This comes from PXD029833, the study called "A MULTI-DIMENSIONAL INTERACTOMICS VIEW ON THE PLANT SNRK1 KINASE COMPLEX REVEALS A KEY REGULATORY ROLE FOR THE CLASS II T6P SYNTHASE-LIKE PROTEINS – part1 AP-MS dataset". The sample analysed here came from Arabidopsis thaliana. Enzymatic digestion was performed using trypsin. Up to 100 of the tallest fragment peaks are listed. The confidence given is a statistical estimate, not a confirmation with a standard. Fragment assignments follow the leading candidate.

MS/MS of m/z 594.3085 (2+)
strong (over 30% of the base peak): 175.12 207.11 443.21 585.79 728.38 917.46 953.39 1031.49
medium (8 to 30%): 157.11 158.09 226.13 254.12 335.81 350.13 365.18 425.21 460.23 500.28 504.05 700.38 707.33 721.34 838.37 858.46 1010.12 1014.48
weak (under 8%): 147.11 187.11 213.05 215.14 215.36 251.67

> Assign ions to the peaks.
175.12 -> y1 +R | 460.23 -> y4 +PMG | 721.34 -> y7 +GGF | 917.46 -> y9 +PV | 1031.49 -> y10 +N | 728.38 -> b7 | 157.11 -> y1-18 | 158.09 -> y1-17 | 443.21 -> y4-17 | 1014.48 -> y10-17 | 254.12 -> b2-17 | 700.38 -> a7 | 585.79 -> precursor-17^2+

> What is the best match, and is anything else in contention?
RNPVGGFPMGR (confidence 0.99)

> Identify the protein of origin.
Protein transport protein SEC23 B (SEC23B, Q8H0S3), residues 225 to 235 (shared; other genes: 1).